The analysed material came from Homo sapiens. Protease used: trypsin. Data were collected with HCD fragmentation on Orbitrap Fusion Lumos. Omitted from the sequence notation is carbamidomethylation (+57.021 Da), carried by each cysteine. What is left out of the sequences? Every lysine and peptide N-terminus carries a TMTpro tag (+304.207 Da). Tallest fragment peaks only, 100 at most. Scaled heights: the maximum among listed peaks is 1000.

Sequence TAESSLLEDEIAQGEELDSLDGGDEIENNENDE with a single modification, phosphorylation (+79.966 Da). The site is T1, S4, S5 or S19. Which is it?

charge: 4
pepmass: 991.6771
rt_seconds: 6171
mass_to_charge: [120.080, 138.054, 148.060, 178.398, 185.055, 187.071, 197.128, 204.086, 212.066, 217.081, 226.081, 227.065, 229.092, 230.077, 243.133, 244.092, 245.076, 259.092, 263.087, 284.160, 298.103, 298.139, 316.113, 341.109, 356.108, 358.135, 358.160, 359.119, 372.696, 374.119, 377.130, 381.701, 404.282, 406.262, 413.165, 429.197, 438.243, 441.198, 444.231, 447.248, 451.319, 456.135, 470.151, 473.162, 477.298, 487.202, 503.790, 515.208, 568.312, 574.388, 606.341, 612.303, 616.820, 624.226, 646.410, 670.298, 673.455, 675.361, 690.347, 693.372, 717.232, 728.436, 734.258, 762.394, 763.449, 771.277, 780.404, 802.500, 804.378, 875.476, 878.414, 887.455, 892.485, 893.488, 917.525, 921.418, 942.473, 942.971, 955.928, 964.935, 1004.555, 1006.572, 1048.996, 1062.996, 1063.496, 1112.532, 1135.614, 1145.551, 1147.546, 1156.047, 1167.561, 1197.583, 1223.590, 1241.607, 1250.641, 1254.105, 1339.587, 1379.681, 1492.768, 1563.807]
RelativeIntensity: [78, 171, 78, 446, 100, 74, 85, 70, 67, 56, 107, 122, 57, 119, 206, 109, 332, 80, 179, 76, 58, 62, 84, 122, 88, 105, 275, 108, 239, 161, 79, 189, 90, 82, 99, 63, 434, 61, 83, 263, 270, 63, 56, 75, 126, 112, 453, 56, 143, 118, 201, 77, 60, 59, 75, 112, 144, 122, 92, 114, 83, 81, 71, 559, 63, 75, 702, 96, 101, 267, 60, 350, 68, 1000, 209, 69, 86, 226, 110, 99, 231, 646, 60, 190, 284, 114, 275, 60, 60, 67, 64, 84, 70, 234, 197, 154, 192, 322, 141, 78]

The site is S19, that is, TAESSLLEDEIAQGEELDS(ph)LDGGDEIENNENDE. There is a fit between b5 at 780.404, b6 at 893.488 and b7 at 1006.572 and S19, and none between b5 at 780.404, b6 at 893.488 and b7 at 1006.572 and S5. Evidence: b5 at 780.404, b6 at 893.488 and b7 at 1006.572. Fits S19. Does not fit S4. There is a fit between b5 at 780.404, b6 at 893.488 and b7 at 1006.572 and S19, and none between b5 at 780.404, b6 at 893.488 and b7 at 1006.572 and T1.

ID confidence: 99%
Marked peaks:
ion	m/z
y1	148.060
y2	263.087
y3	377.130
y6	734.258
b1	406.262
b2	477.298
b3	606.341
b4	693.372
b5	780.404
b6	893.488
b7	1006.572
b8	1135.614
b9	1250.641
b10	1379.681
b11	1492.768
b12	1563.807
y2-H2O	245.076
y3-H2O	359.119
y6-NH3	717.232
b4-H2O	675.361
b5-H2O	762.394
b6-H2O	875.476
internal DGG	230.077
internal GEE-H2O	298.103
internal GEE	316.113
internal EDE-H2O	356.108
internal ENN	358.135
internal LED	358.160
internal EDE	374.119
internal DEIA	429.197
internal NEND	473.162
internal LEDE	487.202